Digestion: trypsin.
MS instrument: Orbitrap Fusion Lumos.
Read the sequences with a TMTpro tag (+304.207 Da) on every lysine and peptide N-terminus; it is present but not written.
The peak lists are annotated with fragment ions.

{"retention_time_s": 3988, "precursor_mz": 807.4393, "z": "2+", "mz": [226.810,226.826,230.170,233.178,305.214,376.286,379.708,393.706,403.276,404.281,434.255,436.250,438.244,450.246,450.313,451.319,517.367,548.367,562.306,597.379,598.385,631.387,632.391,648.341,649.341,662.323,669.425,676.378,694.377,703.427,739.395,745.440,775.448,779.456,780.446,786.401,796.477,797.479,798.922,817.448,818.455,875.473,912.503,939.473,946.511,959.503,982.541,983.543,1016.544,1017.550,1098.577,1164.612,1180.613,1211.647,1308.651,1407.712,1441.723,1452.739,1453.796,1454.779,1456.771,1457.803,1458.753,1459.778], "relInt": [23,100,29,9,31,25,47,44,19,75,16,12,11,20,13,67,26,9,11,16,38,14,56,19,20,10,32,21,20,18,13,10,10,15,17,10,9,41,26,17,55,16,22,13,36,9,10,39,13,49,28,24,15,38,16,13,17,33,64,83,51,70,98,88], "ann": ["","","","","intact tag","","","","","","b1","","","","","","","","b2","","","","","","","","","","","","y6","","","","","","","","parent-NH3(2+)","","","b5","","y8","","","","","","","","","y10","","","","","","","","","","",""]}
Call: EQLAEVAAHWR (90%)
Theoretical neutral mass: 1612.8646 Da
Matched intensity: 7%
Bonds covered: 4 of 10
Measured neutral mass: 1612.864 Da
Order taken from the database: A4-E5, V6-R11
Further peaks fit a co-eluting peptide: VIDADQAFK, 2+, precursor 807.97. Ions: y1 451.319, b2 517.367, y2 598.385, b3 632.391, y3 669.425, b4 703.427, y4 797.479, b5 818.455, y5 912.503, b6 946.511, y6 983.543, b7 1017.550, b8 1164.612, y8 1211.647